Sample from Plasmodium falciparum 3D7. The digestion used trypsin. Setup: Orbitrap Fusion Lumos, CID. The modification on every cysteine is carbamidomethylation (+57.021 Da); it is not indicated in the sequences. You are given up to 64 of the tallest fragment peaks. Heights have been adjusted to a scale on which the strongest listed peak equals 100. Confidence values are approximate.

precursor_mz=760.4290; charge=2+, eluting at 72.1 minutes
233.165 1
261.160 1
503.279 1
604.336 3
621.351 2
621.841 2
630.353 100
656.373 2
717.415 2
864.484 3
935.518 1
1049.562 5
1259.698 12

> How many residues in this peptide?
A total of 13 residues.

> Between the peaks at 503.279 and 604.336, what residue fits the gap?
Measured gap 101.057 versus residue mass 101.048: a match to threonine (T).

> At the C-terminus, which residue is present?
K, that is, lysine.

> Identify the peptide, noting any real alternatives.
{"FIPINAFITLENK": 0.99}

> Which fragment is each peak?
a_2 at 233.165, b_2 at 261.160, y_4 at 503.279, y_5 at 604.336, y_11-18^2 at 621.351, y_11-17^2 at 621.841, y_11^2 at 630.353, b_6 at 656.373, y_6 at 717.415, y_7 at 864.484, y_8 at 935.518, y_9 at 1049.562, b_11 at 1259.698